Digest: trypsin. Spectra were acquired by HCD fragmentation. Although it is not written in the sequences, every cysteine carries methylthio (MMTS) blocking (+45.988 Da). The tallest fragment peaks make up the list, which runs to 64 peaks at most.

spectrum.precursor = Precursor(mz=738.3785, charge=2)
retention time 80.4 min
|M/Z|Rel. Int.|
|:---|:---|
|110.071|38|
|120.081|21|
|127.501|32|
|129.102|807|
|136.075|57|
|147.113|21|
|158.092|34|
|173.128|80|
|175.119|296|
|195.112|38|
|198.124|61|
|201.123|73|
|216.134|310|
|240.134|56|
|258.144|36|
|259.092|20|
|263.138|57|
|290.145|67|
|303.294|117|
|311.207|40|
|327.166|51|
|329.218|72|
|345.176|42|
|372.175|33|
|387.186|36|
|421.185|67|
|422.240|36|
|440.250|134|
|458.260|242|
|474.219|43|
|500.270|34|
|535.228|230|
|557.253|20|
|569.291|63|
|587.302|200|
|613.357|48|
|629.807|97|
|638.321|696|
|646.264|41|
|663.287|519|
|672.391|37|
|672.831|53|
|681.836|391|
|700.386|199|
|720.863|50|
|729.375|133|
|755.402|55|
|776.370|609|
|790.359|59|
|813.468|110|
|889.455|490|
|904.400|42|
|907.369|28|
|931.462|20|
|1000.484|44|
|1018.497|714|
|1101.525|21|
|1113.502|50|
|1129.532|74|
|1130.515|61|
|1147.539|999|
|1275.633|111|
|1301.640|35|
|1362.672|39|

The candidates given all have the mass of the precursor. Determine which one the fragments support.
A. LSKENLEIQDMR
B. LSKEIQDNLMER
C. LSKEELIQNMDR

Answer: C
For the b and y ions, the match counts are 12 for A, 11 for B and 20 for C.

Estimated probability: 99%
Fragment annotation:
mz,ion
158.092,y1-NH3
173.128,a2
175.119,y1
198.124,int(SK-H2O)
201.123,b2
216.134,int(SK)
240.134,int(KE-H2O)
258.144,int(KE)
259.092,int(EE)
290.145,y2
311.207,b3-H2O
327.166,int(SKE-H2O)
329.218,b3
345.176,int(SKE)
372.175,int(EEL)
387.186,int(KEE)
421.185,y3
440.250,b4-H2O
458.260,b4
474.219,int(SKEE)
500.270,int(KEEL)
535.228,y4
569.291,b5-H2O
587.302,b5
629.807,y10-NH3^2+
638.321,y10^2+
646.264,y5-NH3
663.287,y5
672.391,a6
672.831,y11-H2O^2+
681.836,y11^2+
700.386,b6
729.375,parent-H2O^2+
776.370,y6
813.468,b7
889.455,y7
1000.484,y8-H2O
1018.497,y8
1129.532,y9-H2O
1130.515,y9-NH3
1147.539,y9
1275.633,y10
1301.640,b11
1362.672,y11